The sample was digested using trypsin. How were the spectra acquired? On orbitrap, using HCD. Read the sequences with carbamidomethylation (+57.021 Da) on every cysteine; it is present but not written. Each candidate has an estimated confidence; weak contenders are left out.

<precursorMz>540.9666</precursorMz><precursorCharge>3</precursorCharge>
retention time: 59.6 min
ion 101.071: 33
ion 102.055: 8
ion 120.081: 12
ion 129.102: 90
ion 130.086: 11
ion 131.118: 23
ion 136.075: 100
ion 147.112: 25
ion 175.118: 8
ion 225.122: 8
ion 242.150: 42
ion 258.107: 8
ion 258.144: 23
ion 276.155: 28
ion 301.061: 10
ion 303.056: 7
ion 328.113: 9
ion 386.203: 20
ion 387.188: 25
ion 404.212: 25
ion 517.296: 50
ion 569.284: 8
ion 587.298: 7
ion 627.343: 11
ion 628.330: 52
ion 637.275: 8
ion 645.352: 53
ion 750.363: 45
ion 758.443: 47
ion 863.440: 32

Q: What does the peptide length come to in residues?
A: A total of 13 residues.

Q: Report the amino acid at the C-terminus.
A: Lysine, i.e. K.

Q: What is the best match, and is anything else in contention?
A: IKESEYLLQLQEK, 99%

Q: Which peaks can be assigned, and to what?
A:
* 147.112 = y1
* 276.155 = y2
* 404.212 = y3
* 517.296 = y4
* 645.352 = y5
* 758.443 = y6
* 587.298 = b5
* 750.363 = b6
* 863.440 = b7
* 129.102 = y1-H2O
* 130.086 = y1-NH3
* 258.144 = y2-H2O
* 386.203 = y3-H2O
* 387.188 = y3-NH3
* 627.343 = y5-H2O
* 628.330 = y5-NH3
* 569.284 = b5-H2O
* 242.150 = int. LQ
* 258.107 = int. QE
* 101.071 = immonium Q
* 102.055 = immonium E
* 136.075 = immonium Y

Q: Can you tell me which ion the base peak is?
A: Identity of m/z 136.075: immonium Y - the immonium ion of tyrosine.